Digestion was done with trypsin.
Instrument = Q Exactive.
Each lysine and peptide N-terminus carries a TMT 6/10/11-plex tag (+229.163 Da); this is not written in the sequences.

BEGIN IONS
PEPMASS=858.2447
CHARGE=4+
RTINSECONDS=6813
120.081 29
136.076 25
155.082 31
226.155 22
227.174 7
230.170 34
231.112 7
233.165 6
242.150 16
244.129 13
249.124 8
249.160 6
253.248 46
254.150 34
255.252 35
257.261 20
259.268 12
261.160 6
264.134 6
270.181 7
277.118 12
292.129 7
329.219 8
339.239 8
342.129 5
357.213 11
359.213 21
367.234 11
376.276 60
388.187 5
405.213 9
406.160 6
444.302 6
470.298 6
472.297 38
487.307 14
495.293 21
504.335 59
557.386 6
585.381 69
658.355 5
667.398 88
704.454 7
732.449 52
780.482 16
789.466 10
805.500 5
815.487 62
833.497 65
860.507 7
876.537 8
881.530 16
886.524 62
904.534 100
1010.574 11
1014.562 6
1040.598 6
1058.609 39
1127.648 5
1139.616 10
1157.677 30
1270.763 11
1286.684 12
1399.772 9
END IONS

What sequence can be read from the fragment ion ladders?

Since the precursor at m/z 858.2447 has charge 4+, its neutral mass is 3428.950 Da.

y ladder, read from the C-terminal end, beginning with water plus a proton (19.018):
y1 376.276: +357.258 = K(+229.16)
y2 504.335: +128.059 = Q
y3 667.398: +163.063 = Y
y4 780.482: +113.084 = L/I
y5 881.530: +101.048 = T
y6 1010.574: +129.044 = E
y7 1139.616: +129.042 = E
y8 1286.684: +147.068 = F
y9 1399.772: +113.088 = L/I
Subtracting the last y ion from MH+: 2030.18 = an unread stretch

Starting from a proton (1.007), the b series reads from the N-terminus:
b1 359.213: +358.206 = E with the terminal +229.16
b2 472.297: +113.084 = L/I
b3 585.381: +113.084 = L/I
b4 732.449: +147.068 = F
b5 833.497: +101.048 = T
b6 904.534: +71.037 = A
b8 1058.609: +154.075 = a gap that may be G + P (this step gives no order)
b9 1157.677: +99.068 = V
b10 1270.763: +113.086 = L/I

Given the precursor mass, the b ion at 1270.763 and the y ion at 1399.772 break bonds that are 760.43 apart: an unread stretch

These singly charged ions give only part of the sequence: ELLFTA[gap 154.075]VL[gap 760.43]LFEETLYQK. Leu and Ile weigh the same, so both are written L.

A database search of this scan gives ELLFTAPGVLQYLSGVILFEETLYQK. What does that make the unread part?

PG accounts for the 154.075 gap (calc. 154.074).
QYLSGVI accounts for the 760.43 gap (calc. 760.412).
Whole peptide: calculated 3428.925 Da, measured 3428.950.

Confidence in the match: 0.99
Explained peaks: 376.28 y1 | 504.34 y2 | 667.40 y3 | 780.48 y4 | 881.53 y5 | 1010.57 y6 | 1139.62 y7 | 1286.68 y8 | 1399.77 y9 | 359.21 b1 | 472.30 b2 | 585.38 b3 | 732.45 b4 | 833.50 b5 | 904.53 b6 | 1058.61 b8 | 1157.68 b9 | 1270.76 b10 | 487.31 y2-NH3 | 815.49 b5-H2O | 886.52 b6-H2O | 1040.60 b8-H2O | 444.30 a2 | 557.39 a3 | 704.45 a4 | 805.50 a5 | 876.54 a6 | 155.08 int. PG | 227.17 int. LL | 231.11 int. FT-H2O | 233.17 int. LF-CO | 242.15 int. LQ | 244.13 int. SGV | 249.12 int. FT | 254.15 int. PGV | 261.16 int. LF | 264.13 int. QY-CO | 270.18 int. GVL | 277.12 int. FE | 292.13 int. QY | 357.21 int. LSGV | 367.23 int. PGVL | 405.21 int. LQY | 406.16 int. FEE | 495.29 int. PGVLQ | 658.36 int. PGVLQY | 120.08 immonium F | 136.08 immonium Y | 230.17 cleaved tag